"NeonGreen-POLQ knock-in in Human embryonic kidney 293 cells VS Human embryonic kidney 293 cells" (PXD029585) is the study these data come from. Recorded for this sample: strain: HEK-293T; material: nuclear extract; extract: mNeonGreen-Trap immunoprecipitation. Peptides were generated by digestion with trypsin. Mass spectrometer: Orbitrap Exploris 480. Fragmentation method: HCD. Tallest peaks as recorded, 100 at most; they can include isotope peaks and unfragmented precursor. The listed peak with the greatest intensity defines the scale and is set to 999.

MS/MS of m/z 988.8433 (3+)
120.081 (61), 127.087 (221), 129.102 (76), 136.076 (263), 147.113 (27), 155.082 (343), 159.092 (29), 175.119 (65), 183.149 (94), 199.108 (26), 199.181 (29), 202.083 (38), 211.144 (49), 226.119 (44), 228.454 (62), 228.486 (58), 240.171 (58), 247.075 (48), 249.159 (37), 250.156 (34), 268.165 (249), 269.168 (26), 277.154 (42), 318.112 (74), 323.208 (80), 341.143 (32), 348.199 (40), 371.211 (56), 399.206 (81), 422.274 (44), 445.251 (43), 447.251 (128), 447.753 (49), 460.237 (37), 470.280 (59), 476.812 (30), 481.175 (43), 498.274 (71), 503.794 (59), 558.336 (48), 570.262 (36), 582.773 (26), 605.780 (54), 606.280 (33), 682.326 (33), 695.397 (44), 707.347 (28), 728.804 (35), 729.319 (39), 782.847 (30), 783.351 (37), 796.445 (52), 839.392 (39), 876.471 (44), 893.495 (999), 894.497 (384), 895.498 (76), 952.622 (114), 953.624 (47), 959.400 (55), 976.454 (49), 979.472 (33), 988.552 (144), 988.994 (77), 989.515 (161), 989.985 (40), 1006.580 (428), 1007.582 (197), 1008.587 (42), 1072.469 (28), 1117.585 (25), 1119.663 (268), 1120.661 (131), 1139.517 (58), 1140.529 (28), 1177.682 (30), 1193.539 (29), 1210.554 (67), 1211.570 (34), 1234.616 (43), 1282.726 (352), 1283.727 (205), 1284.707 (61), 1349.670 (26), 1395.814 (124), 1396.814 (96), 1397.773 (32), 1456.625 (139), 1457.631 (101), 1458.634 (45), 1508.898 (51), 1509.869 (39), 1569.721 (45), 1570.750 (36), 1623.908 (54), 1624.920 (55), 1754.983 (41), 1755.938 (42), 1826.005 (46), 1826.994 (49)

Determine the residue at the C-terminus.
R (arginine).

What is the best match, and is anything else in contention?
GPLMVNSNYYAMDLLYILPTHIQAAR (prob. 98%)

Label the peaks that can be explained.
893.50 y(8), 1006.58 y(9), 894.50 y(8) isotope, 1282.73 y(11), 155.08 b(2), 1119.66 y(10), 136.08 Imm-Y, 268.17 b(3), 127.09 a(2), 1283.73 y(11) isotope, 1007.58 y(9) isotope, 1456.63 b(13), 1120.66 y(10) isotope, 447.25 y(8)^2, 1395.81 y(12), 1457.63 b(13) isotope, 1396.81 y(12) isotope, 183.15 internal PL-CO, 399.21 b(4), 895.50 y(8) 2nd isotope, 318.11 internal AMD, 498.27 b(5), 1210.55 b(11), 175.12 y(1), 503.79 y(9)^2, 470.28 a(5), 240.17 a(3), 1139.52 b(10), 371.21 a(4), 1624.92 y(14) isotope, 1623.91 y(14), 796.45 y(7), 1508.90 y(13), 211.14 internal PL, 976.45 b(9), 1826.99 y(16) isotope, 447.75 y(8)^2 isotope, 558.34 y(5), 247.08 internal MD, 1826.01 y(16), 1569.72 b(14), 1458.63 b(13) 2nd isotope, 876.47 y(8)-NH3, 695.40 y(6), 481.18 internal YAMD, 445.25 y(4), 277.15 internal LY, 1008.59 y(9) 2nd isotope, 348.20 y(6)^2, 202.08 internal NS, 249.16 internal LY-CO, 250.16 b(3)-H2O, 682.33 b(7)-NH3, 1193.54 b(11)-NH3, 1140.53 b(10) isotope, 269.17 b(3) isotope, 199.11 internal PT